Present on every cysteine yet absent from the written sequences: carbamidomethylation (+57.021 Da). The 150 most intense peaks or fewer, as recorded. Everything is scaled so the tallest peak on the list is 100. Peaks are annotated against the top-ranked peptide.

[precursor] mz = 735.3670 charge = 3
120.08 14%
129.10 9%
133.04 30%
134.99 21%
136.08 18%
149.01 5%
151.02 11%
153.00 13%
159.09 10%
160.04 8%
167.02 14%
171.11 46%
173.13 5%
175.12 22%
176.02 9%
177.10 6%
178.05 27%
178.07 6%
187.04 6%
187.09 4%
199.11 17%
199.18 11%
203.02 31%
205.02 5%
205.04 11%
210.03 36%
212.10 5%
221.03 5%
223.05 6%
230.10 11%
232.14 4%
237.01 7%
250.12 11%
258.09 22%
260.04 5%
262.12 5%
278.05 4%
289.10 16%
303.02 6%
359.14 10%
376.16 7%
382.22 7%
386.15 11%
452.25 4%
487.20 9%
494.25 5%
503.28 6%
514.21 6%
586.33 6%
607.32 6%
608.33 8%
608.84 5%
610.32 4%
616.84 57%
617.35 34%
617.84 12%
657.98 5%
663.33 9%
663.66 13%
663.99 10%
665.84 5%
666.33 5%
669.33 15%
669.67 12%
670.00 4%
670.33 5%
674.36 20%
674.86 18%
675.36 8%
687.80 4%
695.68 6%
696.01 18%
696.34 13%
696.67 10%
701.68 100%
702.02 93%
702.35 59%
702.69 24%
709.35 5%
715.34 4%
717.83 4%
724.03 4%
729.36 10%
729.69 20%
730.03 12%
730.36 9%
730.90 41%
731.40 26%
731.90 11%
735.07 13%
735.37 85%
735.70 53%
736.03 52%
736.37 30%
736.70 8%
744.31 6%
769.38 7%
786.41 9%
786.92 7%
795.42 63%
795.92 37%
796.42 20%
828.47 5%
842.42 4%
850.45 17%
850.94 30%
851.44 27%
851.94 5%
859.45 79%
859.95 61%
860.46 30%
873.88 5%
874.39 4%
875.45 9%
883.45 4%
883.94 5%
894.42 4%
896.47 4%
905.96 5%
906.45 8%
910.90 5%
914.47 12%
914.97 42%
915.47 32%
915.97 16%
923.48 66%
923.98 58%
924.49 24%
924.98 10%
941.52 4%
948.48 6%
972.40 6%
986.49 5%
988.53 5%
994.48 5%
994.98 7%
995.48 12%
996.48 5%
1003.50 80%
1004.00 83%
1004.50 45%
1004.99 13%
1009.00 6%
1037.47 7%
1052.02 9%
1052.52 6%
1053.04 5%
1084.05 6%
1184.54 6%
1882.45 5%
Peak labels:
133.04 → imm(C(cam))
171.11 → a2
175.12 → y1
199.11 → b2
230.10 → internal-PC-CO
258.09 → internal-PC
289.10 → internal-CQ
359.14 → b3
382.22 → y6^2
386.15 → internal-PCQ
487.20 → b4
494.25 → y4
503.28 → y8^2
514.21 → internal-PCQQ
607.32 → y5
608.33 → y10-NH3^2
608.84 → y10-NH3^2 13C
616.84 → y10^2
617.35 → y10^2 13C
617.84 → y10^2 13C2
665.84 → y11-NH3^2
669.33 → y16^3
669.67 → y16^3 13C
670.00 → y16^3 13C2
670.33 → y16^3 13C3
674.36 → y11^2
674.86 → y11^2 13C
675.36 → y11^2 13C2
701.68 → y17^3
702.02 → y17^3 13C
702.35 → y17^3 13C2
702.69 → y17^3 13C3
729.36 → precursor-H2O^3
729.69 → precursor-NH3^3
730.03 → precursor-NH3^3 13C
730.36 → precursor-NH3^3 13C2
730.90 → y12^2
731.40 → y12^2 13C
731.90 → y12^2 13C2
735.37 → precursor^3
735.70 → precursor^3 13C
736.03 → precursor^3 13C2
744.31 → b6
786.41 → y13-H2O^2
786.92 → y13-H2O^2 13C
795.42 → y13^2
795.92 → y13^2 13C
796.42 → y13^2 13C2
850.45 → y14-H2O^2
850.94 → y14-NH3^2
851.44 → y14-NH3^2 13C
851.94 → y14-NH3^2 13C2
859.45 → y14^2
859.95 → y14^2 13C
860.46 → y14^2 13C2
875.45 → y7-NH3
914.47 → y15-H2O^2
914.97 → y15-NH3^2
915.47 → y15-NH3^2 13C
915.97 → y15-NH3^2 13C2
923.48 → y15^2
923.98 → y15^2 13C
924.49 → y15^2 13C2
924.98 → y15^2 13C3
972.40 → b8
988.53 → y8-NH3
994.48 → y16-H2O^2
994.98 → y16-NH3^2
995.48 → y16-NH3^2 13C
1003.50 → y16^2
1004.00 → y16^2 13C
1004.50 → y16^2 13C2
1004.99 → y16^2 13C3
1052.02 → y17^2
1052.52 → y17^2 13C
Candidate peptides:
- TPCQQELDQVLERISTMR (99%)
Modifications: only the fixed ones
Monoisotopic mass: 2203.0725 Da
Precursor error: +3.0 ppm
Backbone bonds with an ion: 13 of 17
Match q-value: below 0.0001
Protein: Insulin-like growth factor-binding protein 2 (IGFBP2, P18065)
Residues: 225-242
Residues the ladder does not order: Q9-V10, L11-E12, S15-M17

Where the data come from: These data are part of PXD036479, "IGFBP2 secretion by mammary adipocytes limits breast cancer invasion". Material from Homo sapiens was analysed. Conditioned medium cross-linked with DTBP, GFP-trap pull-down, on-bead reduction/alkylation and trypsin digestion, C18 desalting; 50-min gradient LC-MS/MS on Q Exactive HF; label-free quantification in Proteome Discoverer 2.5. Sample details: material: conditioned medium; extract: GFP-trap immunoprecipitation after DTBP cross-linking. The protein sample was treated with trypsin for digestion. Recorded with HCD fragmentation (instrument: Q Exactive HF).